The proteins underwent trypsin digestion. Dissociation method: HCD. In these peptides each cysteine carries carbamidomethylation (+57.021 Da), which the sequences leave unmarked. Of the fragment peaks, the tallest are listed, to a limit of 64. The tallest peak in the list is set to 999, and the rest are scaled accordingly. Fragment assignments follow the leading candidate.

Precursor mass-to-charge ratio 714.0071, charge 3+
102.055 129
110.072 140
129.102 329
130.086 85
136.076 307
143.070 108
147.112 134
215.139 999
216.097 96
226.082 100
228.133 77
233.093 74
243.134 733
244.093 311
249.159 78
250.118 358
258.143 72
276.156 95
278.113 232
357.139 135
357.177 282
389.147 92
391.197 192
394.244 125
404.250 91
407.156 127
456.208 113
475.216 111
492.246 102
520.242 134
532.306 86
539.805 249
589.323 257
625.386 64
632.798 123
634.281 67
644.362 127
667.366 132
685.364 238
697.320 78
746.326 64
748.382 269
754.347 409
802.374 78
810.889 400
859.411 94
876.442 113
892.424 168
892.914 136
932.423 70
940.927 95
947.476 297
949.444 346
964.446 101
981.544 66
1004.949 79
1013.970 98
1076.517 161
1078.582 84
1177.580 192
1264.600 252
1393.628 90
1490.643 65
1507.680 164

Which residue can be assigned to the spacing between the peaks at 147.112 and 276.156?
Spacing 129.044 -> glutamate (E), residue mass 129.043.

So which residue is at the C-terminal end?
It is lysine (K).

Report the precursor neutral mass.
Multiplying (m/z − 1.00728) by 3 gives a neutral mass of 2138.999 Da.

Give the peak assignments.
a2 215.14
b2 243.13
y13(2+) 754.35
y14(2+) 810.89
internal NY-28 250.12
y16(2+) 949.44
y1-18 129.10
internal EN 244.09
immonium Y 136.08
y8 947.48
b3 357.18
y6 748.38
y11 1264.60
internal NY 278.11
y10 1177.58
internal NYI 391.20
y15(2+) 892.42
y13 1507.68
y9 1076.52
y1 147.11
b4 520.24
immonium E 102.06
internal ENY 407.16
y11(2+) 632.80
y7 876.44
a4 492.25
internal EN-18 226.08
y17(2+) 1013.97
internal QS 216.10
y16-17(2+) 940.93
y2 276.16
y7-17 859.41
internal ENY-18 389.15
y3 404.25
y12 1393.63
y4 532.31
y1-17 130.09
y17-18(2+) 1004.95
y14-17(2+) 802.37
y12(2+) 697.32
internal IN 228.13
y2-18 258.14
y13-17 1490.64

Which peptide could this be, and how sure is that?
IENYINESTEAQSEQKEK, 0.99

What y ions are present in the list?
y1, y2, y3, y4, y6, y7, y8, y9, y10, y11, y12, y13, y14, y15, y16 and y17.